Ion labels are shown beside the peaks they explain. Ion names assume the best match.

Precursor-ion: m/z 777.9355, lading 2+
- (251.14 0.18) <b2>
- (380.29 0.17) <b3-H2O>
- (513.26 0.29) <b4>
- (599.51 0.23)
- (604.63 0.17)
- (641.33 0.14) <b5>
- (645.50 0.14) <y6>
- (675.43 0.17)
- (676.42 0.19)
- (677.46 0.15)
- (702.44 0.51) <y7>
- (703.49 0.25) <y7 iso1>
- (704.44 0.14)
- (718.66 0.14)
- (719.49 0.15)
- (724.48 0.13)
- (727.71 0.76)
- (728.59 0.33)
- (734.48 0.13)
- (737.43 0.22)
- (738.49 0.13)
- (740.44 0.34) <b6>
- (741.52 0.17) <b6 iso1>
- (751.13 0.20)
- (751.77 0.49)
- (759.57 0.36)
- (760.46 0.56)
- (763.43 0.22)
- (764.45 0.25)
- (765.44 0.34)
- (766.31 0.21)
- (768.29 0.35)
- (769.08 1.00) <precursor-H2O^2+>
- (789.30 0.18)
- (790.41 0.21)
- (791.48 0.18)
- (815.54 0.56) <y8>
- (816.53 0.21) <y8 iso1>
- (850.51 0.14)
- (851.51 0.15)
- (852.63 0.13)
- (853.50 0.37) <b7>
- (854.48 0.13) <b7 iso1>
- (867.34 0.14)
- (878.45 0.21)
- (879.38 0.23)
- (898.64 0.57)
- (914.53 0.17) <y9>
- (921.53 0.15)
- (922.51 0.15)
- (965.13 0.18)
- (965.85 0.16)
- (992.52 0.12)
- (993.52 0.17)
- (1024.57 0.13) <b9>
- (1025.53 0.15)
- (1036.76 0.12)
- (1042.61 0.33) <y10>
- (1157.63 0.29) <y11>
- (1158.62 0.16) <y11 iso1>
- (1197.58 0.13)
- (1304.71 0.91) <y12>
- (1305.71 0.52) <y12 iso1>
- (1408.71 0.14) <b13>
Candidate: HLFDQVIGNTGLLK [99%]
Modified residues: none
Theoretical neutral mass: 1553.8566 Da
Precursor mass error: -0.1 ppm
Share of listed intensity explained: 43%
Residues whose order the peaks leave open: H1-L2, T10-L13

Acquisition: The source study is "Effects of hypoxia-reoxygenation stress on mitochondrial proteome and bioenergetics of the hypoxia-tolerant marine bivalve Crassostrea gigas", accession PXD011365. The sample originates from Magallana gigas. Enzymatic digestion was performed using trypsin. Fragments were measured at unit resolution, so match them within 0.5 m/z.